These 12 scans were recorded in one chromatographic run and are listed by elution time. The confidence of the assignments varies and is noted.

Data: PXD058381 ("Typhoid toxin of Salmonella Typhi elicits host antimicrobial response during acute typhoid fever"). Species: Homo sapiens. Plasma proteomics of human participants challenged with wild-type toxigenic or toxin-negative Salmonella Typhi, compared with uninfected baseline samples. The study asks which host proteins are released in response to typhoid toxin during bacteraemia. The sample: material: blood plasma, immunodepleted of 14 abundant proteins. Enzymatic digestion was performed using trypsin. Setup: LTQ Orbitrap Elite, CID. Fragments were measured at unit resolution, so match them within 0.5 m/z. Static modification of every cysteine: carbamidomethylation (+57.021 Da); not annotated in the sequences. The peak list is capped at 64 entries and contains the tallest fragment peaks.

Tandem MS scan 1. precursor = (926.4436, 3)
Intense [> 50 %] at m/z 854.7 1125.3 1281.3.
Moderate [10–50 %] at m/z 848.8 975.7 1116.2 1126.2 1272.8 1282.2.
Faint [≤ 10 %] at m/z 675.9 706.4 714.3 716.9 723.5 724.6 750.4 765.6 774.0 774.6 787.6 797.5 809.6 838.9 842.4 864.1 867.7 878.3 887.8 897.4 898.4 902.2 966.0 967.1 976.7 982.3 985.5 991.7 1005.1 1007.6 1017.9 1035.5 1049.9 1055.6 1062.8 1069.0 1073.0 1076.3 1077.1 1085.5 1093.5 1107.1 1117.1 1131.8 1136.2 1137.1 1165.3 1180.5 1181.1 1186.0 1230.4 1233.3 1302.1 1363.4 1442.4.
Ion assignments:
723.5 y13++
774.0 y14++ +T
975.7 y17++ +HHE
1125.3 y20++ +PSD
1281.3 y23++ +PSQ
854.7 y23+++
1230.4 b11
1116.2 y20-H2O++
848.8 y23-H2O+++ or y23-NH3+++
Suggested sequence: SQPSQPSDHHETPPAAPDRNPQNIR via the M+1 peak (prob. 0.70)

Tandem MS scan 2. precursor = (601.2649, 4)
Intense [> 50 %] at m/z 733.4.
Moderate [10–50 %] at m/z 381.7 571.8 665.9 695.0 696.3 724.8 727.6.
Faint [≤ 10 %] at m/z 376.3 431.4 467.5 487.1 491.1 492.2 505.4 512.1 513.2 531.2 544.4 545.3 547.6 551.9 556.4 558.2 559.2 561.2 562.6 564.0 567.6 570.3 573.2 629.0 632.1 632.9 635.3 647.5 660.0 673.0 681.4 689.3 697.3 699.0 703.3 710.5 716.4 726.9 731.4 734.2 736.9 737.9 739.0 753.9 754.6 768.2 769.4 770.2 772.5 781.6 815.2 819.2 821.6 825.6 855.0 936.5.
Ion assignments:
376.3 y3 +KTK
632.1 y11++
724.8 y14++ +GGA
768.2 y15++ +S
665.9 y19+++
733.4 y21+++ +DS
695.0 y20+++ or b6
Suggested sequence: GM[Oxidation]DSCKGDSGGAFAVQDPNDKTK via the M+1 peak (prob. 0.55) / GM[Oxidation]DSCKGDSGGAFAVQDPN[Deamidated]DKTK (prob. 0.30)

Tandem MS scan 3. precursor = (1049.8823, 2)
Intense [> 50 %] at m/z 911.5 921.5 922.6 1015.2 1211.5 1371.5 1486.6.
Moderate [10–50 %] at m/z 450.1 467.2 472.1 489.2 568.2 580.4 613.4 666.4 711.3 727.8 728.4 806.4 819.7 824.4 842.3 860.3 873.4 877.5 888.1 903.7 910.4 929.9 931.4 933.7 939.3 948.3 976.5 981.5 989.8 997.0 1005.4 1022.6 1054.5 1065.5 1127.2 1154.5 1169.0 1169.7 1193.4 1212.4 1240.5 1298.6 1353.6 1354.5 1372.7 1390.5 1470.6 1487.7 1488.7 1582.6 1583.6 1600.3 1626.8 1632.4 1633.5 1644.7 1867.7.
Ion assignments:
467.2 y3 +CCK
580.4 y4 +L
824.4 y6 +DE
911.5 y7 +S
1154.5 y9 +DQ
1211.5 y10 +G
1371.5 y11 +C
1486.6 y12 +D
1867.7 y16
613.4 b6
728.4 b7 +D
1390.5 b13
450.1 y3-NH3
806.4 y6-H2O
1193.4 y10-H2O
711.3 b7-NH3
860.3 a8
1212.4 y10 isotope
1487.7 y12 isotope
Suggested sequence: ACD[Dehydrated]GINDCGDQSDELCCK (prob. 0.85)

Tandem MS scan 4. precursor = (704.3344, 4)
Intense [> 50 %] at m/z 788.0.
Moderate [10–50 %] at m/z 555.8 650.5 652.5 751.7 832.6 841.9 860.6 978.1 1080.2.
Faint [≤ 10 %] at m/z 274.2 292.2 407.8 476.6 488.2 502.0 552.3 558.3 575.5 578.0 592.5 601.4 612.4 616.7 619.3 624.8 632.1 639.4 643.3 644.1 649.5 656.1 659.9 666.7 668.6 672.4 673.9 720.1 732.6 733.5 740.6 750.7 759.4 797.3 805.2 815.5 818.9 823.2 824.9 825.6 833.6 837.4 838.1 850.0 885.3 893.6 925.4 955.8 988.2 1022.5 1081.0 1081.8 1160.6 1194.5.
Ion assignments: no ion series assigned
Suggested sequence: no confident match

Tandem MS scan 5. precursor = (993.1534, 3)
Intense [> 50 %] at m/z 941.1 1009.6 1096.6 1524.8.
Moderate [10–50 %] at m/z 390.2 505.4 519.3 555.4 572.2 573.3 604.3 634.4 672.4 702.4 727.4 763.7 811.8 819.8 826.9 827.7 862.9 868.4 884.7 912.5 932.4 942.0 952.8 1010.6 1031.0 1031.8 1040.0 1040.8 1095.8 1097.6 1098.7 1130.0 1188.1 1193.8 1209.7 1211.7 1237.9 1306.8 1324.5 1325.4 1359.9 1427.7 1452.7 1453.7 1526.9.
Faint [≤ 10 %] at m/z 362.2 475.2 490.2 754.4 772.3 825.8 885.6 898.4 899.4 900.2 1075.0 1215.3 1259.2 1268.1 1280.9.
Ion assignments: no ion series assigned
Suggested sequence: no confident match

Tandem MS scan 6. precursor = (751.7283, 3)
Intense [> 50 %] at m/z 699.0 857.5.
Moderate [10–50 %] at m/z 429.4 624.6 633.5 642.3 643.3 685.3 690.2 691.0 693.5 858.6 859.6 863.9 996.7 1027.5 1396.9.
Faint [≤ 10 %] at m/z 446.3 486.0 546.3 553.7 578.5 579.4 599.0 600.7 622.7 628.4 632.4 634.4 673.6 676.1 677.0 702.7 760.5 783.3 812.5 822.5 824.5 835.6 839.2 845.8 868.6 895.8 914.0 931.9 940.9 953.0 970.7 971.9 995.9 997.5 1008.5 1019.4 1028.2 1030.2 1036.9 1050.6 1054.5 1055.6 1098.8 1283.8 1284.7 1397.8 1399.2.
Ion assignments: no ion series assigned
Suggested sequence: unknown

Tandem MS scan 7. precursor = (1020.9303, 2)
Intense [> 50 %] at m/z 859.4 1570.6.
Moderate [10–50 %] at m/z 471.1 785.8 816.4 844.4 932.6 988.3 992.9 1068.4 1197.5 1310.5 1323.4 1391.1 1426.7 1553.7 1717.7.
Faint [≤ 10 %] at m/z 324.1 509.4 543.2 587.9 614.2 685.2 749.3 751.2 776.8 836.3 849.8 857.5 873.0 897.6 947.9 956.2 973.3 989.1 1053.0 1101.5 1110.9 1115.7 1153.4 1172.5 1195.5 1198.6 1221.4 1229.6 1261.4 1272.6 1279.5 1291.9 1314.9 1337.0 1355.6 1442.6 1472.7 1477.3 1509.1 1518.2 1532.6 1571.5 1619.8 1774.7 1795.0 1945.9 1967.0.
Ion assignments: no ion series assigned
Suggested sequence: no peptide assigned

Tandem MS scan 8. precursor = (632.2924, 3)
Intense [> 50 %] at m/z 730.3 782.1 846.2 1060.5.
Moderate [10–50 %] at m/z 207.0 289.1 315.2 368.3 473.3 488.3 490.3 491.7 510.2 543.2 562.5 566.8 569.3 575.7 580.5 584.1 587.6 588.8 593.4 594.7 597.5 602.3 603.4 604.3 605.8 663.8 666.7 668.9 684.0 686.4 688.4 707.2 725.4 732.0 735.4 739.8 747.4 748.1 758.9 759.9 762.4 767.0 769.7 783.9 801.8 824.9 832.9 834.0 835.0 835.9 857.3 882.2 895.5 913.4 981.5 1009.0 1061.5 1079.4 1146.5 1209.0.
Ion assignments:
688.4 y7
491.7 y9++ +FF
913.4 b8
1060.5 b9 +F
725.4 b13++
782.1 b14++ +I
846.2 b15++ +E
315.2 y3-H2O
368.3 a3
1061.5 b9 isotope
Suggested sequence: [Formyl]-TEHGSEMLFFGNAIEGK (prob. 0.65) / TEHGS[Formyl]EMLFFGNAIEGK (prob. 0.20)

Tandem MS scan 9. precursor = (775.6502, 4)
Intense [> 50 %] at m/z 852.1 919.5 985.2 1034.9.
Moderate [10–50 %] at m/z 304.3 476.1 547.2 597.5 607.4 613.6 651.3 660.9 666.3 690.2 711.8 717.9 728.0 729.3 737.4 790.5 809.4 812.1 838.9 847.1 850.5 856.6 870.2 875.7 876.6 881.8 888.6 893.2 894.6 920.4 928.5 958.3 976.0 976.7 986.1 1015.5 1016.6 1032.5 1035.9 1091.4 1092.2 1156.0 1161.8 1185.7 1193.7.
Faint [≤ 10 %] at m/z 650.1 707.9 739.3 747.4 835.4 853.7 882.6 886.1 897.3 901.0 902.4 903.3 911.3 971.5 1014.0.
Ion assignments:
304.3 y2 +ER
476.1 y4 +GD
547.2 y5 +A
790.5 y7 +NE
919.5 y8 +E
1032.5 y9 +I
893.2 y24+++
928.5 b17++
985.2 b18++ +L
1034.9 b19++ +V
690.2 b19+++
1091.4 b20++ +I
1156.0 b21++ +E
852.1 b23+++ +NE
902.4 y8-NH3
1015.5 y9-NH3
707.9 y13-H2O++
737.4 b7-H2O
920.4 y8 isotope
Suggested sequence: S[Dehydrated]ILQMSLDHHIVTPLTSLVIENEAGDER (prob. 0.10) / SILQMS[Dehydrated]LDHHIVTPLTSLVIENEAGDER (prob. 0.10) / SILQMSLD[Dehydrated]HHIVTPLTSLVIENEAGDER (prob. 0.10) / SILQMSLDHHIVT[Dehydrated]PLTSLVIENEAGDER (prob. 0.05)

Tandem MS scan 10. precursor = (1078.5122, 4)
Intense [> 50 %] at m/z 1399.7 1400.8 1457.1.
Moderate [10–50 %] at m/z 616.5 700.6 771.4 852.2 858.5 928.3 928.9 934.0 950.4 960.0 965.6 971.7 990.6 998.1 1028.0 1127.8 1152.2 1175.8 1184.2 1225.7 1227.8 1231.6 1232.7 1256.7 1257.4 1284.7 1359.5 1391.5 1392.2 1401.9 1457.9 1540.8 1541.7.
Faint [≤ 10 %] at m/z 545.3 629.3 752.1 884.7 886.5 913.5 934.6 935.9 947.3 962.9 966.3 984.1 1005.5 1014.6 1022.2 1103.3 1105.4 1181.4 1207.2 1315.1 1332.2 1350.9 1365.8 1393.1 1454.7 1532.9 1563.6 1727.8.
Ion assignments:
545.3 y5
771.4 y7 +PE
858.5 y8 +S
1005.5 y9 +F
1231.6 y11 +PE
616.5 y11++
1399.7 y13 +PA
700.6 y13++
1207.2 y22++
852.2 b15++
950.4 b17++ +PV
1127.8 b20++ +ELI
752.1 b20+++
1184.2 b21++ +L
1227.8 b22++ +S
934.0 b25+++ +DET
1457.1 b26++ +L
971.7 b26+++
1540.8 b28++ +PA
1727.8 b31++ +PEF
1152.2 b31+++
1284.7 y12-H2O
1014.6 b18++ or a8
1256.7 y23++ or b34+++
1232.7 y11 isotope
1400.8 y13 isotope
Suggested sequence: YRLHDNQN[Deamidated]GWSGDSAPVELILSDETLPAPEFSPEPESGR (prob. 0.65) / YRLHDN[Deamidated]QNGWSGDSAPVELILSDETLPAPEFSPEPESGR (prob. 0.15) / YRLHDNQ[Deamidated]NGWSGDSAPVELILSDETLPAPEFSPEPESGR (prob. 0.05)

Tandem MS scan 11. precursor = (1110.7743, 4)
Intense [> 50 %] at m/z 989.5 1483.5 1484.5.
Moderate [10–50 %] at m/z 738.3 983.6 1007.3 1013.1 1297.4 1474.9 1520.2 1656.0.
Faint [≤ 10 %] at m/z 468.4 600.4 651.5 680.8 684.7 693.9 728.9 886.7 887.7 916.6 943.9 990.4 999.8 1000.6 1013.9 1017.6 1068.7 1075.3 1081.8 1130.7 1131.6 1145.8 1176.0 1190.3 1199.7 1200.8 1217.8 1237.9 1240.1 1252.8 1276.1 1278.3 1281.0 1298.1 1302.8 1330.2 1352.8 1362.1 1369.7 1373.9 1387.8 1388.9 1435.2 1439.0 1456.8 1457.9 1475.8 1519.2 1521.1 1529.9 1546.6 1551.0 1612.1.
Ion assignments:
1081.8 y18++
1240.1 y21++ +TSE
1297.4 y22++ +D
1435.2 y24++ +FQ
1483.5 y25++ +P
1519.2 y26++ +A
1013.1 y26+++
1656.0 y28++ +SW
600.4 b6
916.6 b9 +SQT
1017.6 b10 +T
1130.7 b11 +I
1217.8 b12 +S
738.3 b14++ +WA
1278.3 b23++
983.6 y25-H2O+++
1007.3 y26-H2O+++
989.5 y25+++ or a10
1474.9 b14 or y25-H2O++
Suggested sequence: TGQEALSQTTISWAPFQDTSEYIISCHPVGTDEEPLQ[Deamidated]FR (prob. 0.55) / TGQEALSQTTISWAPFQDTSEYIISCHPVGTDEEPLQFR via the M+1 peak (prob. 0.05)

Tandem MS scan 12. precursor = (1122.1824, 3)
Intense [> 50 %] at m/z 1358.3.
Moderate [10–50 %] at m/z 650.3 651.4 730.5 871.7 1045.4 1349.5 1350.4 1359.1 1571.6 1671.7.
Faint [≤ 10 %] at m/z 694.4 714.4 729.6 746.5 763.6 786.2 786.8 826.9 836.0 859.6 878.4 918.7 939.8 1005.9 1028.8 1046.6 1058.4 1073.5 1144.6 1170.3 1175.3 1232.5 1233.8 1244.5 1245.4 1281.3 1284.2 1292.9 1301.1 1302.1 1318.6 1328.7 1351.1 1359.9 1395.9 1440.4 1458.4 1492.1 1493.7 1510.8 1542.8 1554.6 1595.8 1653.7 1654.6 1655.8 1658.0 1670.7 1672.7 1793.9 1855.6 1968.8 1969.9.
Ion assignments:
650.3 y5
763.6 y6 +L
1232.5 y10
1395.9 y11 +Y
1510.8 y12 +D
1793.9 y15 +VAI
1058.4 b9
1571.6 b14
1670.7 b15 +V
836.0 b15++
871.7 b16++ +A
1244.5 b22++
1358.3 b24++ +NL
1493.7 y12-NH3
1170.3 b10-NH3
1554.6 b14-NH3
1349.5 b24-H2O++ or b24-NH3++
651.4 y5 isotope
Suggested sequence: QPN[Deamidated]CDDPETEEAALVAIDYINQNLPWGYK (prob. 0.80) / Q[Deamidated]PNCDDPETEEAALVAIDYINQNLPWGYK (prob. 0.05)